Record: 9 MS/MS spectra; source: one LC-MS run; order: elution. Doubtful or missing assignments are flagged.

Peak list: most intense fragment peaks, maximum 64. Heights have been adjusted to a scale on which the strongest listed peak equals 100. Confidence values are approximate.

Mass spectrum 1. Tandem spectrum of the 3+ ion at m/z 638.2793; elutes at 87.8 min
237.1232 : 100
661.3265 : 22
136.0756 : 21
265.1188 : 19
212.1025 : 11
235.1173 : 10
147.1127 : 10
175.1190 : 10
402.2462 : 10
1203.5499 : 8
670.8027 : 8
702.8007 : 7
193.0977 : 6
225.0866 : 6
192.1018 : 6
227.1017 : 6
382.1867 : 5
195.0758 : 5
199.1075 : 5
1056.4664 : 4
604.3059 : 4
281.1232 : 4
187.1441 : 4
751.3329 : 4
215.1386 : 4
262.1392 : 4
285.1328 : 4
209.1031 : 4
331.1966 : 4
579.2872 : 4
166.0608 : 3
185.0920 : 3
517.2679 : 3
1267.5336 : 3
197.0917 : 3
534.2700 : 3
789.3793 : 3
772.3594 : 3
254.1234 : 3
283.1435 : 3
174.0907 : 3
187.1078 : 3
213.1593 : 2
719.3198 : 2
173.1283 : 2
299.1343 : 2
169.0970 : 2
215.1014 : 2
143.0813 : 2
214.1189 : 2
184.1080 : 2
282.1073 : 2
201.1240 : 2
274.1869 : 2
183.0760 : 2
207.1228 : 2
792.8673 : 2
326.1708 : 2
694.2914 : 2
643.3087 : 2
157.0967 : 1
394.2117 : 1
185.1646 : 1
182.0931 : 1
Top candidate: TYFPHFD[-18.0106]M[+15.9949]SQGSDQVR - 70%; or TYFPHFDM[+15.9949]S[-18.0106]QGSDQVR - 20%
Localization is not certain.
From protein: Hemoglobin alpha, subunit D (HBAD, A0A674HCY7); Position in protein: 41-56; Species: Taeniopygia guttata
Matched peaks, assuming the first: {"immonium Y": 136.0756, "y1": 175.1190, "PH-CO internal": 207.1228, "PH internal": 235.1173, "a2": 237.1232, "b2": 265.1188, "y2": 274.1869, "HF internal": 285.1328, "FPH internal": 382.1867, "y3": 402.2462, "y4": 517.2679, "y5": 604.3059, "y6-H2O": 643.3087, "y6": 661.3265, "y12-CH4SO++": 670.8027, "y12-NH3++": 694.2914, "y12++": 702.8007, "y13++": 751.3329, "y7-NH3": 772.3594, "y7": 789.3793, "y10-CH4SO": 1056.4664, "y11": 1267.5336}

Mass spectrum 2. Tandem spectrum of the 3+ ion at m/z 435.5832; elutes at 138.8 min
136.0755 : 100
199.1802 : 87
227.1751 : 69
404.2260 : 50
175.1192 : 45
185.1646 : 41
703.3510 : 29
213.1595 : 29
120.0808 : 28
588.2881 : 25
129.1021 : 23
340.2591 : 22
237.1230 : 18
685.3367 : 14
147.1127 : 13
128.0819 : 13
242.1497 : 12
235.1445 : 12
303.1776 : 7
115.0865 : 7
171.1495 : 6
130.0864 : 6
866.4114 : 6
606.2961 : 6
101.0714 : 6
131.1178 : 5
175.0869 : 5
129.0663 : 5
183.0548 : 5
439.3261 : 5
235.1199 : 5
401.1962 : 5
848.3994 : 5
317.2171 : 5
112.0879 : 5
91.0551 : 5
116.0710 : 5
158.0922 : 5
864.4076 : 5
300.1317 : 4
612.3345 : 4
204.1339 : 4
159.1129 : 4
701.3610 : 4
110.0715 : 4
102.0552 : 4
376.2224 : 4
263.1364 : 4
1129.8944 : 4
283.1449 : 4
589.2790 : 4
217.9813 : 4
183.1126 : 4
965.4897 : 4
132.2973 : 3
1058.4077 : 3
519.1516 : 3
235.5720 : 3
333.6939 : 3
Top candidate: LLIVYPW[+15.9949]TQR - 75%; or another sequence or form - 25%
Matched peaks: {"immonium Q": 101.0714, "immonium R-NH3": 112.0879, "immonium Y": 136.0755, "y1-NH3": 158.0922, "y1": 175.1192, "IV-CO internal": 185.1646, "a2": 199.1802, "IV internal": 213.1595, "b2": 227.1751, "VY-CO internal": 235.1445, "VY internal": 263.1364, "PW[+15.9949] internal": 300.1317, "y2": 303.1776, "b3": 340.2591, "IVY internal": 376.2224, "y3": 404.2260, "b4": 439.3261, "y4-H2O": 588.2881, "y4-NH3": 589.2790, "y4": 606.2961, "y5-H2O": 685.3367, "y5": 703.3510, "y6-H2O": 848.3994, "y6": 866.4114, "y7": 965.4897}

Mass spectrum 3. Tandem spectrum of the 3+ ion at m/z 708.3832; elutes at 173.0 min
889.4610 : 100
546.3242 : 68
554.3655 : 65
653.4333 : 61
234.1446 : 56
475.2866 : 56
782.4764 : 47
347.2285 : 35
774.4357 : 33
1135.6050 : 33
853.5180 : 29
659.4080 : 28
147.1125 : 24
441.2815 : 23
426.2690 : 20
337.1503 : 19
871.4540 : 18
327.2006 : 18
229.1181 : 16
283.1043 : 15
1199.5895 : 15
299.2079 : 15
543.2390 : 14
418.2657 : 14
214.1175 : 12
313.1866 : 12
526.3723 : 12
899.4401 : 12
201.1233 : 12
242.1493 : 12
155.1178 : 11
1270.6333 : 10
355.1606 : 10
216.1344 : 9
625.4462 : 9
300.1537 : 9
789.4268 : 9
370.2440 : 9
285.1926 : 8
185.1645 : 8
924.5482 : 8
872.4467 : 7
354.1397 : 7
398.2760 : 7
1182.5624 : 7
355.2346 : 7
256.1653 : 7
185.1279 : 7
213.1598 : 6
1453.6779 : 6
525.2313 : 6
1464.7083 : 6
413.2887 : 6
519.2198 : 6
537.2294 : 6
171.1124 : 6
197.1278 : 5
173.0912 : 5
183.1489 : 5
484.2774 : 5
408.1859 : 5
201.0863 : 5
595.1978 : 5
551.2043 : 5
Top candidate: KVAAALVEAAN[-17.0265]NVDDLAGALSK - 35%; or KVAAALVEAANN[-17.0265]VDDLAGALSK - 35%; or another sequence or form - 30%
Localization is not certain.
Matched peaks, assuming the first: {"y1": 147.1125, "VA internal": 171.1124, "EA-CO internal": 173.0912, "AL internal": 185.1279, "LV-CO internal": 185.1645, "EA internal": 201.0863, "y4-NH3++": 201.1233, "LV internal": 213.1598, "NV internal": 214.1175, "y2-H2O": 216.1344, "VE internal": 229.1181, "y2": 234.1446, "VAA internal": 242.1493, "AAL internal": 256.1653, "AN[-17.0265]N internal": 283.1043, "b3": 299.2079, "VEA internal": 300.1537, "VAAA internal": 313.1866, "AAAL internal": 327.2006, "y3": 347.2285, "AAN[-17.0265]N internal": 354.1397, "AALV internal": 355.2346, "b4": 370.2440, "a5": 413.2887, "y4": 418.2657, "b5": 441.2815, "y5": 475.2866, "a6": 526.3723, "y6": 546.3242, "b6": 554.3655, "b7": 653.4333, "y7": 659.4080, "y8": 774.4357, "b8": 782.4764, "b9": 853.5180, "y9-H2O": 871.4540, "y9": 889.4610, "b10": 924.5482, "b12": 1135.6050, "y12-NH3": 1182.5624, "y12": 1199.5895, "y13": 1270.6333, "y15-NH3": 1453.6779}

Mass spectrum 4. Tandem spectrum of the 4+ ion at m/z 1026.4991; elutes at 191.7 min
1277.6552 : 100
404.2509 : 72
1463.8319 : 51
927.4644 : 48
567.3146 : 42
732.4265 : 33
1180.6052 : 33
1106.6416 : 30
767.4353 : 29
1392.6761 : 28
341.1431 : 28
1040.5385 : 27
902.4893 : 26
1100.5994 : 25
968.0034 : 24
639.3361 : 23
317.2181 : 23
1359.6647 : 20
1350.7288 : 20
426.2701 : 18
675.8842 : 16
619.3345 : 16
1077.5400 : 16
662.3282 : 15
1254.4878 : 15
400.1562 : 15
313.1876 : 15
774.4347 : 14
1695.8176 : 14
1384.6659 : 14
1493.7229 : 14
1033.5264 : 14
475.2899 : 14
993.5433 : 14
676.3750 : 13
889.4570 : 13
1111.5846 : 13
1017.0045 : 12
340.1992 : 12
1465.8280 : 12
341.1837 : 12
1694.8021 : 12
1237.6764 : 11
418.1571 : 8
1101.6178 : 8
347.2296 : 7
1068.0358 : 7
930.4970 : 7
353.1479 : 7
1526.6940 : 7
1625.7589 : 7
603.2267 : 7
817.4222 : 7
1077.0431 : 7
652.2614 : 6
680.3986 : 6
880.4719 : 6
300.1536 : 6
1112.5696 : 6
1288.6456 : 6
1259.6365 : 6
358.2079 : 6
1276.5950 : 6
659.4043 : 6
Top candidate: ATGKPAQYIAVHIIPDQMMSFGGSTDP[+15.9949]C[+57.0215]ALC[+57.0215]SLYSIGK picked at isotope +2 - 95%
Calculated mass: 4099.9516 Da; Bond coverage: 20 of 37
Matched peaks: {"y3": 317.2181, "b4-H2O": 340.1992, "PDQ internal": 341.1431, "b4-NH3": 341.1837, "b4": 358.2079, "y4": 404.2509, "y5": 567.3146, "PDQMM internal": 603.2267, "b12++": 619.3345, "b13++": 675.8842, "y6": 680.3986, "b14++": 732.4265, "y7": 767.4353, "b8": 817.4222, "b17++": 902.4893, "y8": 927.4644, "b9": 930.4970, "b18++": 968.0034, "b19++": 1033.5264, "y9": 1040.5385, "b20-H2O++": 1068.0358, "b20++": 1077.0431, "b20++ isotope": 1077.5400, "b11": 1100.5994, "y10": 1111.5846, "b12": 1237.6764, "b13": 1350.7288, "y12": 1384.6659, "b14": 1463.8319}

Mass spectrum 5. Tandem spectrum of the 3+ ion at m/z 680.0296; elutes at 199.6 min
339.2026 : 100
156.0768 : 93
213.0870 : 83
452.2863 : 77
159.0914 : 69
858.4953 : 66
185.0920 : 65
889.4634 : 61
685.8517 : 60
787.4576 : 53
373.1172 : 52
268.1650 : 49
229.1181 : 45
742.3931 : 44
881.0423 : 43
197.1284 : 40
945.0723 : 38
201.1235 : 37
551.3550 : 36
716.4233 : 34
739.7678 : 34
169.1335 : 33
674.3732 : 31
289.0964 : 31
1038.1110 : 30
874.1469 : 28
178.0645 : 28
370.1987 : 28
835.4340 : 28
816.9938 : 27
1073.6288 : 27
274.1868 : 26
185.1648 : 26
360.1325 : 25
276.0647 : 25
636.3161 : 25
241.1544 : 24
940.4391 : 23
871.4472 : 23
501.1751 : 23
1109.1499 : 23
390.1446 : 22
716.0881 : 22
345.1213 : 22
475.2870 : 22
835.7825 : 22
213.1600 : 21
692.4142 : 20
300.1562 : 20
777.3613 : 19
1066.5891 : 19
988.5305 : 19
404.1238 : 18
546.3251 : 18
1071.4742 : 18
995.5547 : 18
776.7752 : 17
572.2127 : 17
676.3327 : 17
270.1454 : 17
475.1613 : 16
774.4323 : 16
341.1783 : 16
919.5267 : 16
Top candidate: [+26.0157]-VAAALVEAANNVDDLAGALSK - 90%
Calculated mass: 2037.0742 Da; Bond coverage: 10 of 20
Matched peaks: {"a2": 169.1335, "b2": 197.1284, "y4-NH3++": 201.1235, "b3": 268.1650, "VEA internal": 300.1562, "b4": 339.2026, "b5": 452.2863, "y5": 475.2870, "y6": 546.3251, "b6": 551.3550, "y8": 774.4323, "y9-H2O": 871.4472, "y9": 889.4634, "y10": 988.5305}

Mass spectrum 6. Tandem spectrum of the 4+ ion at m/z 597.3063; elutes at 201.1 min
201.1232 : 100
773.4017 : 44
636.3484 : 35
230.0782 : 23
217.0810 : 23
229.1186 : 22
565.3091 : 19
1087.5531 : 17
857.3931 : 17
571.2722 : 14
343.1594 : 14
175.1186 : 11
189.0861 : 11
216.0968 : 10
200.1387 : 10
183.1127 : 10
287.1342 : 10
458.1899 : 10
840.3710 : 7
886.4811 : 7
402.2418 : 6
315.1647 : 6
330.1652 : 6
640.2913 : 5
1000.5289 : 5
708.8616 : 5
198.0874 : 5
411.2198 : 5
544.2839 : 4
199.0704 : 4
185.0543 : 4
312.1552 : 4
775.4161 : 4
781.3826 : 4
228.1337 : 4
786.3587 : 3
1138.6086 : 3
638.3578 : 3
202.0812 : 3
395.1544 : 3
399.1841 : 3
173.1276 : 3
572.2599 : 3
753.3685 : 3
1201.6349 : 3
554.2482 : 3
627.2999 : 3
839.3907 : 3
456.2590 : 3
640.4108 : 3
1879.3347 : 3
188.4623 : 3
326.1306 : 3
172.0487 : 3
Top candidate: NLDN[+0.9840]LSQALSELSNLHAYNLR - 60%; or N[+0.9840]LDNLSQALSELSNLHAYNLR - 35%
Localization is not certain.
From protein: Hemoglobin alpha, subunit D (HBAD, A0A674HCY7); Position in protein: 72-92; Species: Taeniopygia guttata
Matched peaks, assuming the first: {"LS-CO internal": 173.1276, "y1": 175.1186, "LS-H2O internal": 183.1127, "SE-CO internal": 189.0861, "SQ-H2O internal": 198.0874, "SE-H2O internal": 199.0704, "a2": 200.1387, "LS internal": 201.1232, "SN internal": 202.0812, "SQ internal": 216.0968, "SE internal": 217.0810, "b2": 228.1337, "LD internal": 229.1186, "SQA internal": 287.1342, "LSE-H2O internal": 312.1552, "a3": 315.1647, "b3-NH3": 326.1306, "LSE internal": 330.1652, "b3": 343.1594, "y3": 402.2418, "b4": 458.1899, "y9++": 544.2839, "b5-NH3": 554.2482, "y4": 565.3091, "b5": 571.2722, "y5": 636.3484, "b6-H2O": 640.2913, "y12++": 708.8616, "y6": 773.4017, "b7": 786.3587, "b8-H2O": 839.3907, "b8-NH3": 840.3710, "b8": 857.3931, "y7": 886.4811, "y8": 1000.5289, "y9": 1087.5531}

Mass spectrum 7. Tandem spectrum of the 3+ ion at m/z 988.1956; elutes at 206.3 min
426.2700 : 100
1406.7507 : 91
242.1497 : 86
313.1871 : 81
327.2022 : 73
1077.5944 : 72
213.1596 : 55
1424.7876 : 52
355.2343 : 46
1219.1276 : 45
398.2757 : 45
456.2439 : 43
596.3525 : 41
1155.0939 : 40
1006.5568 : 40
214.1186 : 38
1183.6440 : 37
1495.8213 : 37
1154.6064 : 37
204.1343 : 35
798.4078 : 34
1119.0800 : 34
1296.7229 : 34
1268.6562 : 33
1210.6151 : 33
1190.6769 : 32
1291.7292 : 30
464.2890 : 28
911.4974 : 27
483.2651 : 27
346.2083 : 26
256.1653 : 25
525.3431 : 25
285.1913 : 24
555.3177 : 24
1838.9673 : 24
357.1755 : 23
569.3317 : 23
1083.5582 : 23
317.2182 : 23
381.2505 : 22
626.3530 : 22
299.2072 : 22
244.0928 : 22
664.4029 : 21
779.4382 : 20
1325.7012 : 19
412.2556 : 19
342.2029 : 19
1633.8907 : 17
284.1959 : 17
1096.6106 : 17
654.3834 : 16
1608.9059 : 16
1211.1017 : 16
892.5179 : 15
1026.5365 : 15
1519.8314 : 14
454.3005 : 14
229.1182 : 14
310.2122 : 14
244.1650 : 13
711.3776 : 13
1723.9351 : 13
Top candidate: VAAALVEAANNVDDLAGALSK[+58.0055]LSDLHAQK - 35%; or another sequence or form - 65%
Matched peaks: {"AAA internal": 214.1186, "b3": 242.1497, "AAL internal": 256.1653, "ALV internal": 284.1959, "a4": 285.1913, "b4": 313.1871, "AAAL internal": 327.2022, "LVE internal": 342.2029, "y3": 346.2083, "AALV internal": 355.2343, "DLAG internal": 357.1755, "a5": 398.2757, "b5": 426.2700, "y8++": 456.2439, "y4": 483.2651, "b6": 525.3431, "y5": 596.3525, "b7": 654.3834, "y6": 711.3776, "y7": 798.4078, "y8": 911.4974, "b21++": 1026.5365, "y22++": 1155.0939, "y23-H2O++": 1210.6151, "y23-NH3++": 1211.1017, "y25++": 1325.7012}

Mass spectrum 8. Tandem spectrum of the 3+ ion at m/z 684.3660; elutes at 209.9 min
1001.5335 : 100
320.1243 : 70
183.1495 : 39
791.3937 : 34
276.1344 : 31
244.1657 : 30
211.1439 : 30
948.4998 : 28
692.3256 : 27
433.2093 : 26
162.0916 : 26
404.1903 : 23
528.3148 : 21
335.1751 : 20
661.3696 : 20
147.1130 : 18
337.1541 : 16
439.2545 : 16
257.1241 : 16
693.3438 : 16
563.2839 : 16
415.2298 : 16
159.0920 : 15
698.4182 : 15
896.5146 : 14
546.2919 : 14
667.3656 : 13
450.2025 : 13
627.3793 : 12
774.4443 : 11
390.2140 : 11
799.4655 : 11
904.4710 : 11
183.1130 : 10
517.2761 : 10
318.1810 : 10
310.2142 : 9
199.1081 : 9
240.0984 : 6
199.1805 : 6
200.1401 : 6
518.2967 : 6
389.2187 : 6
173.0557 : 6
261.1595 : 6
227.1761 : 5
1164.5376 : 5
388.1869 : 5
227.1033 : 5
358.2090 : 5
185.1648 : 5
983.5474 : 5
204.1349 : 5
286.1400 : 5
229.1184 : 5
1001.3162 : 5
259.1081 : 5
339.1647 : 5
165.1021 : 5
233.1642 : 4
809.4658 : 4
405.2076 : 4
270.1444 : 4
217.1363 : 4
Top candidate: DGFLLFQQVPLVEIDGMK picked at isotope +2 - 98%
Calculated mass: 2048.0652 Da; Bond coverage: 11 of 17; From protein: glutathione transferase (LOC100218258, H0ZRL7); Position in protein: 47-64; Species: Taeniopygia guttata
Matched peaks: {"y1": 147.1130, "b2": 173.0557, "IDG internal": 286.1400, "VPL internal": 310.2142, "GFL internal": 318.1810, "b3": 320.1243, "y3": 335.1751, "LFQ internal": 389.2187, "FQQ internal": 404.1903, "b4": 433.2093, "PLVE internal": 439.2545, "y4": 450.2025, "LFQQ internal": 517.2761, "a5": 518.2967, "b5": 546.2919, "y5": 563.2839, "PLVEID internal": 667.3656, "y6": 692.3256, "y7": 791.3937, "y9": 1001.5335}

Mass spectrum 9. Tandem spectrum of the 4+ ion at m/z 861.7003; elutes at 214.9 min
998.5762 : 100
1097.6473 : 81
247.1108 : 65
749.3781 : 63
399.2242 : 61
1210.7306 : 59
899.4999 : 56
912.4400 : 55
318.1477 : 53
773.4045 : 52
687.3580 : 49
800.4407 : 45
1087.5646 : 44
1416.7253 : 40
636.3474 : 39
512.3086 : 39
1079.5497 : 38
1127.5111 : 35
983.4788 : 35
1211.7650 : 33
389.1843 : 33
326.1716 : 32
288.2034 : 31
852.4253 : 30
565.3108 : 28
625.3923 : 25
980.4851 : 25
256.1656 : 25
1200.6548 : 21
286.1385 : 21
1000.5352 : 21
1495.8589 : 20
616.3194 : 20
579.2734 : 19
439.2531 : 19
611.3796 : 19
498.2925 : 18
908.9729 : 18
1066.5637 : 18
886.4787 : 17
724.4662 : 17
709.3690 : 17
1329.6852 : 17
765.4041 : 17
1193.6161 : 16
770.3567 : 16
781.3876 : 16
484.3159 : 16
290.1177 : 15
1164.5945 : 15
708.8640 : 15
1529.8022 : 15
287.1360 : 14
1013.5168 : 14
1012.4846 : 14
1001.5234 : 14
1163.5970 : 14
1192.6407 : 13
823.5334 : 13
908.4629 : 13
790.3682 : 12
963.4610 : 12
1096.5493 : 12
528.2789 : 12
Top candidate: VM[+15.9949]AALSNAVK[+58.0055]NLDNLSQALSELSNLHAYNLR - 65%; or another sequence or form - 35%
Matched peaks: {"b2": 247.1108, "AAL internal": 256.1656, "SQA internal": 287.1360, "y2": 288.2034, "M[+15.9949]AA internal": 290.1177, "b3": 318.1477, "b4": 389.1843, "y4": 565.3108, "y5": 636.3474, "y12++": 708.8640, "y12++ isotope": 709.3690, "b14-H2O++": 749.3781, "y13++": 765.4041, "y6": 773.4045, "y7": 886.4787, "y16++": 908.4629, "y8": 1000.5352, "y18-NH3++": 1013.5168, "y29+++": 1066.5637, "y19++": 1079.5497, "y9": 1087.5646, "y10": 1200.6548, "y11": 1329.6852, "y12": 1416.7253, "y13": 1529.8022}

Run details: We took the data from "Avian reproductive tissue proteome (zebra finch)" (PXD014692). The sample originates from Taeniopygia guttata. Conditions of this sample: run type: fraction series; extract: RIPA buffer protein extract, SDS-PAGE in-gel tryptic digest. The peptides come from proteins digested with trypsin. Peptides were fragmented with HCD and the spectra were recorded on Q Exactive.